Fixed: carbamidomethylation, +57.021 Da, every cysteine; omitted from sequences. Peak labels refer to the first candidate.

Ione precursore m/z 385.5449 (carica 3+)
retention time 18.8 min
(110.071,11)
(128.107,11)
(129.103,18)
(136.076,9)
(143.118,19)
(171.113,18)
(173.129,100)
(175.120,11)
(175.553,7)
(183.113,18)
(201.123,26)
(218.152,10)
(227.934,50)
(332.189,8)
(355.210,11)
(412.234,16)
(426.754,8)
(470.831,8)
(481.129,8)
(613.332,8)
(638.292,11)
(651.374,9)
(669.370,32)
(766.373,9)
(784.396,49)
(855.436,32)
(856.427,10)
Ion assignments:
110.071  immonium H
129.103  y1-H2O
143.118  int. VA-CO
171.113  int. VA
173.129  a2
183.113  b2-H2O
201.123  b2
218.152  y2
355.210  y3
412.234  y4
669.370  y7
766.373  y8-H2O
784.396  y8
855.436  y9
Potential peptides:
- TVVADGSLGHAK (0.99)
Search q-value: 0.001 | Organism: Heterocephalus glaber | Precursor neutral mass: 1153.613 Da | Residues the ladder does not order: T1-V2, G6-L8, A11-K12

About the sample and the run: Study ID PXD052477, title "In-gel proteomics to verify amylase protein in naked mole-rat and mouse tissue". Species in the dataset: Mus musculus and Heterocephalus glaber. Experimental condition: extract: in-gel tryptic digest. The proteins underwent trypsin digestion. Mass spectrometer: Orbitrap Exploris 480. Fragmentation method: HCD.